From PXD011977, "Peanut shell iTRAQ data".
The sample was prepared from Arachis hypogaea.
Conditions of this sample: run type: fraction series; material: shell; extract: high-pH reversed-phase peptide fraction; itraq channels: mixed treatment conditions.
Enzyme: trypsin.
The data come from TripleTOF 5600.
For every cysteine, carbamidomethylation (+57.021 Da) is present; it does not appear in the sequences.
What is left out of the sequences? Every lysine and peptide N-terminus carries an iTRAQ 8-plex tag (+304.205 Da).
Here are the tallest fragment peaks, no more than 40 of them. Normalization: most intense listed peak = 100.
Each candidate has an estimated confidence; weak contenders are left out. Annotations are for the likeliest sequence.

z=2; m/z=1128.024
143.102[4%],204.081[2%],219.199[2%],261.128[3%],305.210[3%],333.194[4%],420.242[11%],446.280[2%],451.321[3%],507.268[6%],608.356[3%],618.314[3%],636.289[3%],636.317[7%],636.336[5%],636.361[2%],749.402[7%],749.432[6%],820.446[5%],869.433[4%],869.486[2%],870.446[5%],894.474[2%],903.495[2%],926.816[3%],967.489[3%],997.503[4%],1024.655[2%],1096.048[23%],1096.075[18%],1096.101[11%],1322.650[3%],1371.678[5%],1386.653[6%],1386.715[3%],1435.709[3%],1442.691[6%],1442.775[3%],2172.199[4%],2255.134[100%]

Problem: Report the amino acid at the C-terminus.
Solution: R, arginine.

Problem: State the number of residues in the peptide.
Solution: Its length is 17 residues.

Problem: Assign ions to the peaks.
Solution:
- y3, 333.194
- b1, 420.242
- y4, 446.280
- b2, 507.268
- b3-H2O, 618.314
- b3, 636.317
- b4, 749.402
- b5, 820.446
- b6, 967.489
- y8, 997.503
- y12-CH4SO, 1371.678
- b10, 1386.653

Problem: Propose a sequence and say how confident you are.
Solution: DSEIAM[Oxidation]GAYQPYYLSAR
Est. probability: 99%

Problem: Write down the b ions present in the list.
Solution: b1, b2, b3, b4, b5, b6 and b10.

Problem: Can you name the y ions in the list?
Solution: y3, y4 and y8.

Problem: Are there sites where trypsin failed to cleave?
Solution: None present.

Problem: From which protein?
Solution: Phospholipase D (plda2, Q2HWT8), residues 686 to 702; number of other genes with the same peptide: 1.